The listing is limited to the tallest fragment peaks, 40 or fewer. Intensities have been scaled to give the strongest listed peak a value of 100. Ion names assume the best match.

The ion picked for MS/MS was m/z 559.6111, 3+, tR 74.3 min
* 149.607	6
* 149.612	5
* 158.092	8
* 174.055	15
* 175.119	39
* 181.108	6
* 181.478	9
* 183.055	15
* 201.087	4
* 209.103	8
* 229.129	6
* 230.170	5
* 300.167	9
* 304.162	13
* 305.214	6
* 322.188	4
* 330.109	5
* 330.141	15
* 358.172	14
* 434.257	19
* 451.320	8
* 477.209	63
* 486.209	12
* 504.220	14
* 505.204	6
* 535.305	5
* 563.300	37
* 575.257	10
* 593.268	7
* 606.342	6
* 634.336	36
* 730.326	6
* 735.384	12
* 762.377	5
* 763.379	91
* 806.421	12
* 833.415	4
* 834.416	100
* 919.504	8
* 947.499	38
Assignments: 158.092 is y1-NH3 | 175.119 is y1 | 181.108 is internal HA-CO | 201.087 is internal EA | 209.103 is internal HA | 304.162 is y2 | 305.214 is tag ion | 322.188 is internal ALH | 434.257 is b1 | 504.220 is y3-H2O | 505.204 is y3-NH3 | 535.305 is a2 | 563.300 is b2 | 575.257 is y4-H2O | 593.268 is y4 | 606.342 is a3 | 634.336 is b3 | 730.326 is y5 | 735.384 is a4 | 763.379 is b4 | 806.421 is a5 | 834.416 is b5 | 919.504 is a6 | 947.499 is b6
Top candidate: [+304.2071]-EEAEALHAW[+31.9898]ER - fairly high
Modified residues: a TMTpro tag on the N-terminus and dioxidation on W9
Chemical formula: C66[13C]7H110N18[15N]2O25
Precursor error: -0.7 ppm
Share of listed intensity explained: 72%
Backbone bonds with an ion: 9 of 10
From protein: Microtubule-associated protein 1A (Map1a, Q9QYR6)
Location: 2358-2368
Organism: Mus musculus
Measured neutral mass: 1675.811 Da
Order not fixed by the main ion series: A8-W9

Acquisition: Species in the dataset: Homo sapiens and Mus musculus. Digest: trypsin. Recorded with HCD fragmentation (instrument: Orbitrap Eclipse).